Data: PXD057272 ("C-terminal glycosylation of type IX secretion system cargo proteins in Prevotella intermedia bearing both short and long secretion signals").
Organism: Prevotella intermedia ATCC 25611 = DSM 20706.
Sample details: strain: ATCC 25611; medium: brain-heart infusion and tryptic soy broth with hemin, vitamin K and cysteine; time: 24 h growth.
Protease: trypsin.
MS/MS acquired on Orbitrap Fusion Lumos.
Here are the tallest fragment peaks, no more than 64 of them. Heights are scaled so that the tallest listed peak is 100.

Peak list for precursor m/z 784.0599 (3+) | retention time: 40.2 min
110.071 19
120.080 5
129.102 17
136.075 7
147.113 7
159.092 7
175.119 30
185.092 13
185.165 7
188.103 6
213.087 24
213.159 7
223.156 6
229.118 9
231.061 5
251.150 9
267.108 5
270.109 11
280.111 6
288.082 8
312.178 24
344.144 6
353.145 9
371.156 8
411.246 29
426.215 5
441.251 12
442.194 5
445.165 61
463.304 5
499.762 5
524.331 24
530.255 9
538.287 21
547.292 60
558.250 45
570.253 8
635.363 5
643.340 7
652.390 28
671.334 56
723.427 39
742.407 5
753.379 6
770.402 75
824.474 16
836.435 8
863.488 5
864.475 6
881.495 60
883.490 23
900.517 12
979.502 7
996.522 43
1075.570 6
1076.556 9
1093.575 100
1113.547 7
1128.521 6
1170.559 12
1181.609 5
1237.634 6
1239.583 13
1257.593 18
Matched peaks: y1 at 175.12, y2 at 312.18, y3 at 411.25, y4 at 524.33, y5 at 652.39, y6 at 723.43, y7 at 824.47, y8 at 881.50, y8(2+) at 441.25, y9 at 996.52, y10 at 1093.58, y10(2+) at 547.29, y12 at 1237.63, b3 at 445.17, b4 at 558.25, b5 at 671.33, b6 at 770.40, b7 at 883.49, b8(2+) at 499.76, b9 at 1113.55, b10 at 1170.56, b11 at 1257.59, y5-NH3 at 635.36, y8-H2O at 863.49, y8-NH3 at 864.48, y9-NH3 at 979.50, y10-H2O at 1075.57, y10-NH3 at 1076.56, y10-H2O(2+) at 538.29, b11-H2O at 1239.58, a2 at 280.11, a4 at 530.26, a5 at 643.34, a6 at 742.41, int(SP) at 185.09, int(LV-CO) at 185.17, int(PD) at 213.09, int(LV) at 213.16, int(HI-CO) at 223.16, int(ID) at 229.12, int(DD) at 231.06, int(HI) at 251.15, int(PDG) at 270.11, int(DDG) at 288.08, int(IDD) at 344.14, int(PDGT) at 371.16, int(PDGTA) at 442.19, int(HILV) at 463.30, int(PDGTAQ) at 570.25, imm H at 110.07, imm F at 120.08
Best match: C[Carbamidomethyl]FHILVIDDGSPDGTAQIVHR
Certainty: almost certain, 99%
Chemical formula: C102H160N30O32S
Precursor error: +1.8 ppm
Matched intensity: 91%
Measured neutral mass: 2349.158 Da
Order not fixed by the main ion series: C1-H3